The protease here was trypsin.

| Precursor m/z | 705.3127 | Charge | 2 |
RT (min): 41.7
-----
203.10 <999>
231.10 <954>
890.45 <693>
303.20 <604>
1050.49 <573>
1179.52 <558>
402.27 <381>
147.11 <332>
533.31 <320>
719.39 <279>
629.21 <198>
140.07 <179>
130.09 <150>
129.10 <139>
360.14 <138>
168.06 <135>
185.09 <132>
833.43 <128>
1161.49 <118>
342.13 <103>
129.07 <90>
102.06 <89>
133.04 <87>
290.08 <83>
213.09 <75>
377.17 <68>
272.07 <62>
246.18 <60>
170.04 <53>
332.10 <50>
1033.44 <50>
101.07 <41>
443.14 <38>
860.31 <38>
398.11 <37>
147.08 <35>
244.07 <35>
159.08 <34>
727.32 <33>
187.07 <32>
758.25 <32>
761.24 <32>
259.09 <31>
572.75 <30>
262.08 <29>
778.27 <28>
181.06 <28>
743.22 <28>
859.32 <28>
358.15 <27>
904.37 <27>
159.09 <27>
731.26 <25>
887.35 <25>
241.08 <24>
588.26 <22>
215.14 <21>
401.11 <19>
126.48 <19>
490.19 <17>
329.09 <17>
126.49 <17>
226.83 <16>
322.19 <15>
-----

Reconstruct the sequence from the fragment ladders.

The precursor appears at m/z 705.3127 with charge 2+; its neutral mass is 1408.611 Da.

y series, read from the C-terminus, starting from water plus a proton (19.018):
y1 147.11: +128.09 = K
y2 246.18: +99.07 = V
y3 303.20: +57.02 = G
y4 402.27: +99.07 = V
y5 533.31: +131.04 = M
y6 719.39: +186.08 = W
y7 833.43: +114.04 = N
y8 890.45: +57.02 = G
y9 1050.49: +160.04 = C(+57.02)
y10 1179.52: +129.03 = E
From the end of the y ladder to the whole peptide (MH+): 230.10 = a gap that may be E + T, or M + V (this step gives no order)

b series, reading in from the N-terminus, initial value a proton (1.007):
b2 231.10: +230.09 = a gap that may be E + T, or M + V (this step gives no order)
b3 360.14: +129.04 = E

Result: <230.09>EC(+57.02)GNWMVGVK, incomplete where a mass is shown.

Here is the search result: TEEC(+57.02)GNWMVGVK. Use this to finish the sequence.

The gap of 230.09 is TE, calculated 230.090.
Its calculated mass is 1408.612 Da, and the precursor gives 1408.611.

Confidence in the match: 0.99
Fragment annotation:
102.06: Imm-E
129.10: y1-H2O
130.09: y1-NH3
133.04: Imm-C(cam)
147.11: y1
159.09: Imm-W
203.10: a2
213.09: b2-H2O
231.10: b2
241.08: internal-EE-H2O
246.18: y2
259.09: internal-EE
272.07: internal-EC(+57.02)-H2O
290.08: internal-EC(+57.02)
303.20: y3
332.10: internal-C(+57.02)GN
342.13: b3-H2O
358.15: internal-GNW
360.14: b3
402.27: y4
533.31: y5
719.39: y6
833.43: y7
890.45: y8
1050.49: y9
1179.52: y10